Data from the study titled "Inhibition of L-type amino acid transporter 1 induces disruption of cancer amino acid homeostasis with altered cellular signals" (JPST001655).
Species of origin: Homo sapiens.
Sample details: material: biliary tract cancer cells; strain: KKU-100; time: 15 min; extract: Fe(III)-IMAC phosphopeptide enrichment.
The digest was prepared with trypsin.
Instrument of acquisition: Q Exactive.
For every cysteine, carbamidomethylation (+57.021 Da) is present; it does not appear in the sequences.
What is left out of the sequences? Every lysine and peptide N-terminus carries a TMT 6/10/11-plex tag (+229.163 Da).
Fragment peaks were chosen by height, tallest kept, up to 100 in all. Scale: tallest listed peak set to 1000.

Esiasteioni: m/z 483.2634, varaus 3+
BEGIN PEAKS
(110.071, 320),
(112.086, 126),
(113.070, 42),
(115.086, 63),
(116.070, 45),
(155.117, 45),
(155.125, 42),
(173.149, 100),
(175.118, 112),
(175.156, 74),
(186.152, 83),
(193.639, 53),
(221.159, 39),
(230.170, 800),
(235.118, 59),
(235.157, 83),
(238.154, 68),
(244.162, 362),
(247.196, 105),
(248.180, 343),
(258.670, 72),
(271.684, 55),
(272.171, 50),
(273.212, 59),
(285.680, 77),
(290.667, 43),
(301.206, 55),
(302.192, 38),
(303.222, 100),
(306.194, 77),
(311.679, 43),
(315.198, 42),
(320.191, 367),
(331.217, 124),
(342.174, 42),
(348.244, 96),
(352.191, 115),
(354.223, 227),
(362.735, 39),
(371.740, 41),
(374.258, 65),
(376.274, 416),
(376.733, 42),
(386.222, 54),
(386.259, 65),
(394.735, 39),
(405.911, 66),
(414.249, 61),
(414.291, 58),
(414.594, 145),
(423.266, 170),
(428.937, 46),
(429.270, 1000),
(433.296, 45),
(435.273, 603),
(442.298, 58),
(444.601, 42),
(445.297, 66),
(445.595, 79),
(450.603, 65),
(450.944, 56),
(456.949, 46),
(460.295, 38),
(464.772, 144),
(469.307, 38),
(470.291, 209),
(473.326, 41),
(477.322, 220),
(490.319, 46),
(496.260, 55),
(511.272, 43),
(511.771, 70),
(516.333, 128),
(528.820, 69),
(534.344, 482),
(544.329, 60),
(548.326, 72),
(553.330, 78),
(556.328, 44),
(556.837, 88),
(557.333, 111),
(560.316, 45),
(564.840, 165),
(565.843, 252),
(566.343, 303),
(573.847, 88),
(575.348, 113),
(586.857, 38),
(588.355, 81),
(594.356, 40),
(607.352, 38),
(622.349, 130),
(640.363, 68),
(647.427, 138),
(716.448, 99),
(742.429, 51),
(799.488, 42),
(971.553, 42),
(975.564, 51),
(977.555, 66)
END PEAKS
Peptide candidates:
1) TRM(ox)S(ph)LGTK, probability 99%
Monoisotopic mass: 1446.7671 Da | Error: +0.8 ppm | Backbone bonds with an ion: 6 of 7 | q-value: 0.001 | Protein: 182 kDa tankyrase-1-binding protein (TNKS1BP1, Q9C0C2)
Interpreted peaks: 376.274 [y1 +K]; 477.322 [y2 +T]; 534.344 [y3 +G]; 647.427 [y4 +L]; 331.217 [b1 +T]; 244.162 [b2 2+ +R]; 460.295 [y2-NH3]; 516.333 [y3-H2O]; 258.670 [y3-H2O 2+]; 716.448 [y5-H3PO4]; 469.307 [b2-H2O]; 470.291 [b2-NH3]; 235.157 [b2-H2O 2+]; 352.191 [b4-H3PO4 2+]; 303.222 [a1]; 450.603 [p-H3PO4 3+]; 112.086 [immonium R-NH3]; 230.170 [intact tag]